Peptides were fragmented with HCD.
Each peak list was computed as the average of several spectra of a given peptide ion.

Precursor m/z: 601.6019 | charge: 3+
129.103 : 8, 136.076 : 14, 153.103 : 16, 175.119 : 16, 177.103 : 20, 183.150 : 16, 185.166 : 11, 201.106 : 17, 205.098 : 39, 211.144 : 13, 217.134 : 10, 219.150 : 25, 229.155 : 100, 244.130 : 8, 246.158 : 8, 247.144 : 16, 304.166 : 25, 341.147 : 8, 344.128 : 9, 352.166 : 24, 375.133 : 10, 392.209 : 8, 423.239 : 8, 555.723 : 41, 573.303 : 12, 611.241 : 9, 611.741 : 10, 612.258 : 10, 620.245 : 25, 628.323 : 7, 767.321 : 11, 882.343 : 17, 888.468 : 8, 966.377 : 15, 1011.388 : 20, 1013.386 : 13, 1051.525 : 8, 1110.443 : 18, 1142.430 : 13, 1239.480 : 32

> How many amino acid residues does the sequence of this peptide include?
13 residues long.

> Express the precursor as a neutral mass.
The value is 1801.784 Da, the product of (m/z − 1.00728) and 3.

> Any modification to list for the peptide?
Yes. To be listed: glutathionylation on C10.

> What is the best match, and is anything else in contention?
FGFVLPMDEC(gsh)LAR [almost certain]

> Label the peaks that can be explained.
175.119  y1
177.103  a2
205.098  b2
246.158  y2
304.166  GFV internal
344.128  PMD internal
352.166  b3
611.241  y8-H2O++
611.741  y8-H2O++ isotope
620.245  y8++
767.321  y4
1011.388  y6
1142.430  y7
1239.480  y8

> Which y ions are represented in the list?
y1, y2, y4, y6, y7 and y8.

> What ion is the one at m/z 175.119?
m/z: 175.119 | Ion: y1 | Description: the last residue (R), charge 1+

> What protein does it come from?
Histidine biosynthesis bifunctional protein HisB (hisB, P06987), residues 256 to 268.

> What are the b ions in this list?
b2 and b3.